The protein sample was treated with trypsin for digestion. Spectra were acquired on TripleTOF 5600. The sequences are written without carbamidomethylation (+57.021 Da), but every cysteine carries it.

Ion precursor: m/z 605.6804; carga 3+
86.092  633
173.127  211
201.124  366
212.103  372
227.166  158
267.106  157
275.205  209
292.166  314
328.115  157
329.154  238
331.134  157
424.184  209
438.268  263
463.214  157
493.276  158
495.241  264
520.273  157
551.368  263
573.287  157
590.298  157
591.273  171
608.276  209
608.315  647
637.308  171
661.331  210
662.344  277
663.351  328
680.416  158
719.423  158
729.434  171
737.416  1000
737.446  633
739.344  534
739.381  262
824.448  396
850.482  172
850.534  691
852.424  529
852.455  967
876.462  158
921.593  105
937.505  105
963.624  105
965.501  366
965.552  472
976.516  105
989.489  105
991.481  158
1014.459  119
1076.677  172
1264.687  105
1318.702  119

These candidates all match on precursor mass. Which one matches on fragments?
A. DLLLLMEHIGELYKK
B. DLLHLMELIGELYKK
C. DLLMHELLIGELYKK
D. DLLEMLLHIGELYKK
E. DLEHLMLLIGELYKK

Candidate E: DLEHLMLLIGELYKK. b and y ions with a match: 5 for A, 6 for B, 8 for C, 5 for D and 10 for E.

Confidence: confident
Peak annotations: {"a2": 201.124, "y2": 275.205, "y3": 438.268, "internal-GELY": 463.214, "internal-LEHL": 493.276, "b5-H2O": 590.298, "b5": 608.315, "y12^2+": 729.434, "y6": 737.416, "b6": 739.344, "y14^2+": 850.482, "b7": 852.424, "b8": 965.501, "y9": 1076.677}